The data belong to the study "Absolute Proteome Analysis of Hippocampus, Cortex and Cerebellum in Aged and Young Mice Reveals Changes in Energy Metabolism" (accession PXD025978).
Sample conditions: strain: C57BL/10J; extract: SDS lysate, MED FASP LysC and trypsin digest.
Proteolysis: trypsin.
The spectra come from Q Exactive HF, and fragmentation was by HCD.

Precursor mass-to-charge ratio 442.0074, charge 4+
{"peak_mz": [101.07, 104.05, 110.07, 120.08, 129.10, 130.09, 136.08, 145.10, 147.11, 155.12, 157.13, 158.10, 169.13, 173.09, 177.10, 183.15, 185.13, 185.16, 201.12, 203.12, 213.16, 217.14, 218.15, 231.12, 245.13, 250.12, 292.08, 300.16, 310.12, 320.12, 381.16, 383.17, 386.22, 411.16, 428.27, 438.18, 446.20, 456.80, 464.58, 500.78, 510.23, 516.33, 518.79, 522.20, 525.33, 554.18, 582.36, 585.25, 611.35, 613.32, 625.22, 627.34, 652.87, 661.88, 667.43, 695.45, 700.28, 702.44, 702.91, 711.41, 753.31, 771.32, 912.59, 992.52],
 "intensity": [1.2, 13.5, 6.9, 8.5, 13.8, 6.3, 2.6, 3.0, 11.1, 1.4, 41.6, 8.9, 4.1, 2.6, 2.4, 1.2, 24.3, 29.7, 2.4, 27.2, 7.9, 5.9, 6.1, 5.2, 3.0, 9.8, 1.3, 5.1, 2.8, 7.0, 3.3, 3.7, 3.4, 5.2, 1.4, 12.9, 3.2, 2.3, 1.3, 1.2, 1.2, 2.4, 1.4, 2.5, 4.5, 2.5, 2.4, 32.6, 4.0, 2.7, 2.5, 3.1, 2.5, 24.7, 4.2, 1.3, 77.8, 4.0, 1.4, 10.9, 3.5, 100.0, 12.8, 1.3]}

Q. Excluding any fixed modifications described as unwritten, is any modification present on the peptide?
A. No reportable modification.

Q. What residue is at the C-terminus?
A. Lysine, symbol K.

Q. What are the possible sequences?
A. VIMVTGDHPITAKAIAK 0.99

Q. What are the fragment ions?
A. 104.05 -> imm M | 110.07 -> imm H | 129.10 -> y_1-18 | 130.09 -> y_1-17 | 147.11 -> y_1 | 185.16 -> a_2 | 201.12 -> y_2-17 | 213.16 -> b_2 | 218.15 -> y_2 | 310.12 -> internal GDH | 411.16 -> internal TGDH | 456.80 -> y_9(2+) | 525.33 -> y_10(2+) | 582.36 -> internal PITAKA | 611.35 -> y_12(2+) | 652.87 -> y_13-18(2+) | 661.88 -> y_13(2+) | 711.41 -> y_14(2+) | 912.59 -> y_9
Likely interfering peptide: IADFGMCK, charge 2, m/z 442.70; its peaks: 185.13 -> b_2 | 250.12 -> y_2 | 300.16 -> b_3 | 381.16 -> y_3 | 438.18 -> y_4 | 585.25 -> y_5 | 700.28 -> y_6 | 771.32 -> y_7